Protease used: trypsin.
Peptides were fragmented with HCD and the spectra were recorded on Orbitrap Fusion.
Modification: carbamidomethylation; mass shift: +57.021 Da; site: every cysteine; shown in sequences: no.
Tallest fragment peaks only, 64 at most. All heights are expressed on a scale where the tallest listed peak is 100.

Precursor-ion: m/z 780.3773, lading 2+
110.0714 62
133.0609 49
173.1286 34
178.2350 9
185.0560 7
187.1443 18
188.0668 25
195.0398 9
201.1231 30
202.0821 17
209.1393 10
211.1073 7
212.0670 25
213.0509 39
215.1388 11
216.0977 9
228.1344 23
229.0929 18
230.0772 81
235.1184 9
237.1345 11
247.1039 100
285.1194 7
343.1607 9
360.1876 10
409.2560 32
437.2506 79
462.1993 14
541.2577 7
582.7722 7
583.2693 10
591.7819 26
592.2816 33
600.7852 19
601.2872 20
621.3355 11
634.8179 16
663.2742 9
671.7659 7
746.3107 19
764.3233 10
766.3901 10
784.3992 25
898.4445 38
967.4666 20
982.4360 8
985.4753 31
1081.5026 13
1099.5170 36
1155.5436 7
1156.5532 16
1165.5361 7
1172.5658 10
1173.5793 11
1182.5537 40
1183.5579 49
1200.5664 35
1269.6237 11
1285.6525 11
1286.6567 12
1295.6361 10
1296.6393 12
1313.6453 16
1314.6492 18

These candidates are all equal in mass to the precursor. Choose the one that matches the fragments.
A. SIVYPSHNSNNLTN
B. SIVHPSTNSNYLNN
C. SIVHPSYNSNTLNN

C
In terms of matched b and y ions, the counts are 6 for A, 9 for B and 13 for C.

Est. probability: 99%
Ions assigned: 110.0714 -> imm H, 133.0609 -> y1, 173.1286 -> a2, 187.1443 -> int. TL-CO, 201.1231 -> b2, 202.0821 -> int. NS, 209.1393 -> int. VH-CO, 215.1388 -> int. TL, 216.0977 -> int. NT, 228.1344 -> int. LN, 229.0929 -> y2-H2O, 230.0772 -> y2-NH3, 235.1184 -> int. HP, 237.1345 -> int. VH, 247.1039 -> y2, 343.1607 -> y3-NH3, 360.1876 -> y3, 409.2560 -> a4, 437.2506 -> b4, 462.1993 -> int. PSYN, 541.2577 -> b10-H2O(2+), 591.7819 -> b11-H2O(2+), 592.2816 -> b11-H2O(2+) isotope, 600.7852 -> b11(2+), 601.2872 -> b11(2+) isotope, 621.3355 -> b6, 663.2742 -> int. PSYNSN, 766.3901 -> b7-H2O, 784.3992 -> b7, 898.4445 -> b8, 967.4666 -> b9-H2O, 985.4753 -> b9, 1081.5026 -> b10-H2O, 1099.5170 -> b10, 1172.5658 -> a11, 1173.5793 -> a11 isotope, 1182.5537 -> b11-H2O, 1183.5579 -> b11-H2O isotope, 1200.5664 -> b11, 1285.6525 -> a12, 1286.6567 -> a12 isotope, 1295.6361 -> b12-H2O, 1296.6393 -> b12-H2O isotope, 1313.6453 -> b12, 1314.6492 -> b12 isotope